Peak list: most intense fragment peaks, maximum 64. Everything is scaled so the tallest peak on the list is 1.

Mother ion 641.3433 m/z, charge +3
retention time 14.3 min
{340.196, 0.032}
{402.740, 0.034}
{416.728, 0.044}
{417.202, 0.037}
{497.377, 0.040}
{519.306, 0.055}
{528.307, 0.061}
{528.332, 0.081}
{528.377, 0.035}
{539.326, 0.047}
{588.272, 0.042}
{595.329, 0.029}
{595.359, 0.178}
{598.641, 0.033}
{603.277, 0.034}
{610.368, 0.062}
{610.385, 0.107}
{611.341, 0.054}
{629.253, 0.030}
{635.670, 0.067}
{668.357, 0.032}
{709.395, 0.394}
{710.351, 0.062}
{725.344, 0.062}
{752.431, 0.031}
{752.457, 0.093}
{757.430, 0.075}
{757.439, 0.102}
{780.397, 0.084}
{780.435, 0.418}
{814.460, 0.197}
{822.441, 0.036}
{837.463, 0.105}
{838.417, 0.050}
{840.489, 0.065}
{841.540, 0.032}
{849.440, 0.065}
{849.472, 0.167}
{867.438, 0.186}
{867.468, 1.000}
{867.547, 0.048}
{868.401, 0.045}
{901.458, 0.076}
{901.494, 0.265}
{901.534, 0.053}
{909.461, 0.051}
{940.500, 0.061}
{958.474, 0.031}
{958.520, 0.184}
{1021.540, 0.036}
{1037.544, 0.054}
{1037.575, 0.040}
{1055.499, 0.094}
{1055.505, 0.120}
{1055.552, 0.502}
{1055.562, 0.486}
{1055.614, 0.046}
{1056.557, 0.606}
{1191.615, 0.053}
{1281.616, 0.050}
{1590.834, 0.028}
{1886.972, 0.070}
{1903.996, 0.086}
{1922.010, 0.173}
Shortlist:
1. IRPLDNASPGSGFAAHLAK (firm)
Modifications: none | Molecular formula: C85H136N26O25 | Share of listed intensity explained: 57% | Observed mass: 1921.008 Da | Order taken from the database: I1-D5, A15-K19
Fragment assignments:
y5	539.326
b5	595.359
y6	610.368
precursor-NH3³⁺	635.670
b6	709.395
y7	757.439
b7	780.435
y8	814.460
b8-H2O	849.472
b8	867.468
y9	901.494
y10-H2O	940.500
y10	958.520
b10	1021.540
y11-H2O	1037.544
y11	1055.562
y11 iso1	1056.557

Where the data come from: Peptides were produced with trypsin as the protease. MS/MS on autoflex, fragmentation by CID.